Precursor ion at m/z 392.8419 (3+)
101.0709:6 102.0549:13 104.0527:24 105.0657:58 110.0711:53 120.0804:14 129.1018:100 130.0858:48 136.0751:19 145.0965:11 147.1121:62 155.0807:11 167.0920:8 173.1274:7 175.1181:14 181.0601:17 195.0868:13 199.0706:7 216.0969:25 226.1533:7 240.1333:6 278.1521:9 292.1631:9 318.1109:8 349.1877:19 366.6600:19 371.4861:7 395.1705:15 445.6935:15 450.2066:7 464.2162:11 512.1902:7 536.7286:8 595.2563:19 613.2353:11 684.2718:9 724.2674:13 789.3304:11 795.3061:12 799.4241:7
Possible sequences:
#1 SQATGHMDAMK (99%)
Formula: C46H77N15O17S2
Theoretical neutral mass: 1175.5063 Da
What each peak is: 147.1121 (y1); 278.1521 (y2); 349.1877 (y3); 464.2162 (y4); 595.2563 (y5); 366.6600 (y6^2); 789.3304 (y7); 395.1705 (y7^2); 445.6935 (y8^2); 216.0969 (b2); 129.1018 (y1-18); 130.0858 (y1-17); 536.7286 (y10-17^2); 199.0706 (b2-17); 167.0920 (internal GH-28); 195.0868 (internal GH); 318.1109 (internal MDA); 101.0709 (immonium Q); 104.0527 (immonium M); 110.0711 (immonium H)

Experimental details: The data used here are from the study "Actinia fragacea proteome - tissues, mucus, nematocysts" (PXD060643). Sample: Actinia fragacea. Sample conditions: extract: SDT buffer protein extract, trypsin digest. Cleavage enzyme: trypsin. Data were collected with HCD fragmentation on Q Exactive HF.